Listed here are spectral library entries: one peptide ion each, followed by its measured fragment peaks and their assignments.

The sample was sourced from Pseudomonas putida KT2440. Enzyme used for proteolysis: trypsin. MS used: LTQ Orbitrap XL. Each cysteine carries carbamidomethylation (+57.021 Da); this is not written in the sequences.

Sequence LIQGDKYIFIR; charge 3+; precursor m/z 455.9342
[
* {101.071, 6} Q immonium
* {110.071, 11}
* {120.081, 31} F immonium
* {129.102, 63}
* {136.076, 10} Y immonium
* {175.119, 32} y1
* {185.164, 3}
* {199.180, 88} a2
* {204.134, 11}
* {226.117, 5}
* {227.175, 9} b2
* {233.163, 3}
* {379.207, 9}
* {390.233, 6}
* {435.270, 40} y3
* {475.264, 6}
* {506.280, 6} y8(2+)
* {548.354, 32} y4
* {561.306, 63} y9-18(2+)
* {561.802, 100} y9-17(2+)
* {570.310, 11} y9(2+)
* {626.847, 6} y10(2+)
* {661.351, 16}
* {711.417, 34} y5
* {1011.567, 6} y8
]
Posterior probability: 99%

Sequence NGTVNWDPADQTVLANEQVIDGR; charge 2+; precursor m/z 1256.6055
[
* {232.140, 26} y2
* {255.108, 11} b3-18
* {273.120, 2} b3
* {347.166, 19} y3
* {354.176, 15} b4-18
* {460.251, 15} y4
* {655.284, 8} b6-17
* {770.313, 2} b7-17
* {787.339, 9} b7
* {816.416, 2} y7
* {930.463, 20} y8
* {1001.496, 26} y9
* {1114.579, 27} y10
* {1195.030, 2}
* {1213.657, 9} y11
* {1314.700, 8} y12
* {1376.704, 5}
* {1442.752, 13} y13
* {1557.786, 8} y14
* {1725.873, 100} y16
* {1840.897, 30} y17
* {2026.938, 5}
* {2142.039, 2}
]
Posterior probability: 99%